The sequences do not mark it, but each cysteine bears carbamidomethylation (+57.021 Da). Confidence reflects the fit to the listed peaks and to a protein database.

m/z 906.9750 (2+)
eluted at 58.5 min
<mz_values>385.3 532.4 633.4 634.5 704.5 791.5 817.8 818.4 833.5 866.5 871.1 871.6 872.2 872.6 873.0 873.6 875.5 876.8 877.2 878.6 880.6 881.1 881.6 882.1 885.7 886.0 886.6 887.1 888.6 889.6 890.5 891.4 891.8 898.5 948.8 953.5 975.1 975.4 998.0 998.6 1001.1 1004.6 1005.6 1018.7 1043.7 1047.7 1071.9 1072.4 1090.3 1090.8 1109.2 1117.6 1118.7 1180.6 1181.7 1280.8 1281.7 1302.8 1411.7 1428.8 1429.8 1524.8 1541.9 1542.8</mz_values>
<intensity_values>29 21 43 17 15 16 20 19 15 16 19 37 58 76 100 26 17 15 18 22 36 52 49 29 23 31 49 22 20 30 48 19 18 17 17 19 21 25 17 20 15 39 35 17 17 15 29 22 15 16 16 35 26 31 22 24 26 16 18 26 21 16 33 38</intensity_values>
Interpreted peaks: 385.3 y3 +LPR, 532.4 y4 +F, 633.4 y5 +T, 704.5 y6 +A, 890.5 y8 +DA, 1004.6 y9 +N, 1117.6 y10 +I, 1280.8 y11 +Y, 871.6 y16(2+), 1180.6 b12, 1281.7 b13 +T, 1428.8 b14 +F, 1541.9 b15 +L, 791.5 b8-18, 1411.7 b14-17, 1524.8 b15-17, 634.5 y5 M+1, 891.4 y8 M+1, 1118.7 y10 M+1, 1181.7 b12 M+1, 1429.8 b14 M+1, 1542.8 b15 M+1
ID: AAATAFYINDAATFLPR - 0.99
Modifications: none
Calculated monoisotopic mass: 1811.9206 Da
Share of listed intensity explained: 35%
Bonds covered: 10 of 16
Order taken from the database: A2-F6, D10-A11, P16-R17

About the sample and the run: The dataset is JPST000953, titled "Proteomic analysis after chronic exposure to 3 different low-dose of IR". Whole-body medaka protein extracts separated by gel electrophoresis and in-gel digested. Recorded for this sample: organism: Oryzias latipes; material: whole body. Cleavage enzyme: trypsin. The fragment scans are low resolution (about ±0.5 m/z).